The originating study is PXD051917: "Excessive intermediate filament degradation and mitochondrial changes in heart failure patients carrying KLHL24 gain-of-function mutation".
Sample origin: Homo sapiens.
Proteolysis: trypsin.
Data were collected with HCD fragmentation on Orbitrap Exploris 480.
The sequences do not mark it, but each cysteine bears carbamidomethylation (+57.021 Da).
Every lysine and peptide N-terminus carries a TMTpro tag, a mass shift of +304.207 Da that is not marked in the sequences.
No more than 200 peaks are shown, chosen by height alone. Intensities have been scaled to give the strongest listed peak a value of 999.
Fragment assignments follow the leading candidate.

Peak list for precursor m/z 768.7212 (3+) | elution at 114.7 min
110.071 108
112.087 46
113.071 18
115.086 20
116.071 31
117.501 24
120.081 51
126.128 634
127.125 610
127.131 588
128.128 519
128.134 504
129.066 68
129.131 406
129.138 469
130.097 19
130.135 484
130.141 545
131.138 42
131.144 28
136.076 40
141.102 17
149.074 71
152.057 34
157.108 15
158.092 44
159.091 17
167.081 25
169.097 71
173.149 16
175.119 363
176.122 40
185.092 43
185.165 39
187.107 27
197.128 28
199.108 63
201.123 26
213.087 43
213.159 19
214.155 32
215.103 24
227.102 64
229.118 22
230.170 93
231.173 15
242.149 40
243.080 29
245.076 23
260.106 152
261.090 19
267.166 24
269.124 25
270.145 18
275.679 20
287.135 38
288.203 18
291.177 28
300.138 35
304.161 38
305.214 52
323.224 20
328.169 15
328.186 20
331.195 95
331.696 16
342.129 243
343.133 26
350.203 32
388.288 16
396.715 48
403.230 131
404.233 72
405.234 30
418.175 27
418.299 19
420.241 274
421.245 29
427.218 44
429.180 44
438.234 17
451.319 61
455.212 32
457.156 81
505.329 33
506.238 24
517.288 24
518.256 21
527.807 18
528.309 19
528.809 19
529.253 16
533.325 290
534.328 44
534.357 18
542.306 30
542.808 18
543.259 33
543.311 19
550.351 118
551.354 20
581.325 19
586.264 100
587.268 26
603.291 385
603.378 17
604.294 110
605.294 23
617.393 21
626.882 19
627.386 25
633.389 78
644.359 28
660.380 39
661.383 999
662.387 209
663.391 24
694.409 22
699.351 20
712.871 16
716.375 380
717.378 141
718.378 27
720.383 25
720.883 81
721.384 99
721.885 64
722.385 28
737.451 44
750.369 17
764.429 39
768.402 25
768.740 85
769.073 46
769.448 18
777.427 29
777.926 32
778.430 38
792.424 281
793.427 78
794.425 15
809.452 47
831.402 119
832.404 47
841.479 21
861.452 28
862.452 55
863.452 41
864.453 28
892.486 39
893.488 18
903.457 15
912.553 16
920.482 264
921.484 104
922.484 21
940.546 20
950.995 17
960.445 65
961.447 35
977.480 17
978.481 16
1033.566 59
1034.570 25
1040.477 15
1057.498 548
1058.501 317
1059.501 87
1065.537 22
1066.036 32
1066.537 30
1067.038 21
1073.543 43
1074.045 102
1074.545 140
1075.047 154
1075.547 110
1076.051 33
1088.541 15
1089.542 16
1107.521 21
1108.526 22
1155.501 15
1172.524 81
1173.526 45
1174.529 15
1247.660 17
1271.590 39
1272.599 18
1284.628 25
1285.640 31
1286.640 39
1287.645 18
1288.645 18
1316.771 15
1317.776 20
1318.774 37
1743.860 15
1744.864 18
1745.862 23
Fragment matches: 175.119: y1 +R, 304.161: y2 +E, 506.238: y4 +AM, 603.291: y5 +P, 716.375: y6 +I, 831.402: y7 +D, 960.445: y8 +E, 1057.498: y9 +P, 529.253: y9 2+, 1172.524: y10 +D, 1271.590: y11 +V, 420.241: b1 +D, 533.325: b2 +L, 661.383: b3 +Q, 792.424: b4 +M, 920.482: b5 +Q, 1033.566: b6 +L, 1247.660: b8 +VD, 157.108: y1-H2O, 158.092: y1-NH3, 287.135: y2-NH3, 418.175: y3-NH3, 586.264: y5-NH3, 699.351: y6-NH3, 1040.477: y9-NH3, 1155.501: y10-NH3, 644.359: b3-NH3, 903.457: b5-NH3, 505.329: a2, 633.389: a3, 764.429: a4, 892.486: a5, 141.102: int PA-CO, 169.097: int PA, 185.092: int DP-CO, 185.165: int LV-CO, 187.107: int VD-CO, 199.108: int PE-CO, 201.123: int DI-CO, 213.087: int DP, 213.159: int LV, 214.155: int LQ-CO, 215.103: int VD, 227.102: int PE, 229.118: int DI, 242.149: int LQ, 243.080: int ME-H2O, 245.076: int ED, 260.106: int QM, 261.090: int ME, 300.138: int PAM, 328.186: int LVD, 342.129: int DPE, 429.180: int PAME, 455.212: int PEDI, 457.156: int DPED, 112.087: immonium R-NH3, 305.214: tag ion, 126.128: tag reporter, 127.125: tag reporter, 127.131: tag reporter, 128.128: tag reporter, 128.134: tag reporter, 129.131: tag reporter, 129.138: tag reporter, 130.135: tag reporter, 130.141: tag reporter, 131.138: tag reporter, 131.144: tag reporter, 176.122: y1 iso1, 343.133: int DPE iso1, 421.245: b1 iso1, 534.328: b2 iso1, 587.268: y5-NH3 iso1, 604.294: y5 iso1, 605.294: y5 iso2, 662.387: b3 iso1, 663.391: b3 iso2, 717.378: y6 iso1, 718.378: y6 iso2, 793.427: b4 iso1, 794.425: b4 iso2, 832.404: y7 iso1, 893.488: a5 iso1, 921.484: b5 iso1, 922.484: b5 iso2, 961.447: y8 iso1, 1034.570: b6 iso1, 1058.501: y9 iso1, 1059.501: y9 iso2, 1173.526: y10 iso1, 1174.529: y10 iso2, 1272.599: y11 iso1
Interpretation: DLQMQLVDPEDIPAMER
Confidence: very high
Modified residues: only the fixed ones
Elemental formula: C92[13C]7H163N23[15N]2O33S2
Calculated monoisotopic mass: 2303.1462 Da
Precursor mass error: -1.9 ppm
Explained intensity: 76%
Backbone bonds with an ion: 15 of 16
Protein's organism: Homo sapiens
Measured neutral mass: 2303.142 Da